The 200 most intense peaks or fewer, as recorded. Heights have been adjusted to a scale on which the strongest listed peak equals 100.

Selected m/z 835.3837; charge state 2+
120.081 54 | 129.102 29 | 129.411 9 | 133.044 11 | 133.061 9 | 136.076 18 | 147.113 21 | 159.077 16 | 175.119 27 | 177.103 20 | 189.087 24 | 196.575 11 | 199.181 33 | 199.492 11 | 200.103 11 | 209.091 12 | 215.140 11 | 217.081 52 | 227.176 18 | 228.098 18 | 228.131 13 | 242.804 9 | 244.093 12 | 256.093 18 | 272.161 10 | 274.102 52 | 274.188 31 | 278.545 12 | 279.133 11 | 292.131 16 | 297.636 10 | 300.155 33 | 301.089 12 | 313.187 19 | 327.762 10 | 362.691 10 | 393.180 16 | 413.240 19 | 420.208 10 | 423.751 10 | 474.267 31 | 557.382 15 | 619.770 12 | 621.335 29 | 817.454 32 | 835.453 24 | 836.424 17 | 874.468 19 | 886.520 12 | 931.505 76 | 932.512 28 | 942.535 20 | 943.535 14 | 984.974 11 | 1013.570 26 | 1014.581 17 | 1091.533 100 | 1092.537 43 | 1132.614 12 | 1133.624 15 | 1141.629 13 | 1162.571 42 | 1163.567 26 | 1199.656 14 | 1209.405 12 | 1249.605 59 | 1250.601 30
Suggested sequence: SEGFSAC[+57.0215]GGPVFAEVR
P(correct): 99%
PTMs: carbamidomethylation on C7 | Molecular formula: C72H108N20O24S | Calculated monoisotopic mass: 1668.7566 Da | Intensity explained: 57% | Bonds covered: 12 of 15 | Precursor neutral mass: 1668.753 Da | Order not shown by the fragments: S1-E2, P10-V11, A13-E14
Peak annotations: 1091.53 (y10) | 931.51 (y9) | 1249.61 (y12) | 120.08 (Imm-F) | 274.10 (b3) | 217.08 (b2) | 1092.54 (y10 isotope) | 1162.57 (y11) | 300.16 (internal AEV) | 817.45 (y7) | 274.19 (y2) | 474.27 (y4) | 1250.60 (y12 isotope) | 621.34 (y5) | 932.51 (y9 isotope) | 175.12 (y1) | 1163.57 (y11 isotope) | 189.09 (a2) | 874.47 (y8) | 256.09 (b3-H2O) | 159.08 (internal SA) | 292.13 (internal GFS) | 133.04 (Imm-C(cam))

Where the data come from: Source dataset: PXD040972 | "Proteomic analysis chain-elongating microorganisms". The sample: organism: Clostridium kluyveri-dominated enrichment culture; material: cell pellet; medium: mineral medium. The peptides result from digestion with trypsin. Spectra were recorded on Q Exactive using HCD fragmentation.